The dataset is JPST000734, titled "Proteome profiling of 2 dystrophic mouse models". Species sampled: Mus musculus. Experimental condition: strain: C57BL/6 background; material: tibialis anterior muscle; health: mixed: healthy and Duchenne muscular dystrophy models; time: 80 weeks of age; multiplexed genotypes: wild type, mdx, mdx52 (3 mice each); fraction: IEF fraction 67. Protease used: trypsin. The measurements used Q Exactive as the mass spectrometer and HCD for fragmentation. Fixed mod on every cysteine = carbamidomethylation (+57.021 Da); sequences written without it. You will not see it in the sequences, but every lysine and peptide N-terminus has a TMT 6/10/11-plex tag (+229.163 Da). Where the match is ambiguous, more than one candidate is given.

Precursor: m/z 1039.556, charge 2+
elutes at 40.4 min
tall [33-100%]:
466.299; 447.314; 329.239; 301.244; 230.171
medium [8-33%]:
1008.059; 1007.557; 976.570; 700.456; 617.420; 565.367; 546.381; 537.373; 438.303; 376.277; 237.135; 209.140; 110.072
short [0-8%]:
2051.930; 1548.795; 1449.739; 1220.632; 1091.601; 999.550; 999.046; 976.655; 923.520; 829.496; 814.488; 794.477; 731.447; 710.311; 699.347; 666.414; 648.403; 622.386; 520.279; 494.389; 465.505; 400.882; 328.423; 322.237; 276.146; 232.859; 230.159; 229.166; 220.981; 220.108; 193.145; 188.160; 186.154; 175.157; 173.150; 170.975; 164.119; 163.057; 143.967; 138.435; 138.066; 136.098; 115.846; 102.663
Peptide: VHVTQEDFEM[Oxidation]AVAK
Match confidence: 0.99
PTMs: oxidation on M10
Molecular formula: C86[13C]8H150N20[15N]2O28S
Intensity explained: 87%
Backbone bonds with an ion: 10 of 13
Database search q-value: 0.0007
From protein: 26S proteasome regulatory subunit 8 (Psmc5, P62196)
Organism: Mus musculus
Order taken from the database: D7-M10
Peak identities: 110.072 [Imm-H], 209.140 [internal-HV-CO], 230.171 [cleaved tag], 237.135 [internal-HV], 301.244 [a1], 329.239 [b1], 376.277 [y1], 438.303 [a2], 447.314 [y2], 466.299 [b2], 537.373 [a3], 546.381 [y3], 565.367 [b3], 617.420 [y4], 648.403 [b4-H2O], 666.414 [b4], 700.456 [y5-CH4SO], 794.477 [b5], 829.496 [y6-CH4SO], 923.520 [b6], 976.570 [y7-CH4SO], 1007.557 [precursor-CH4SO 2+], 1008.059 [precursor-CH4SO 2+ 13C], 1091.601 [y8-CH4SO], 1220.632 [y9-CH4SO], 1449.739 [y11-CH4SO]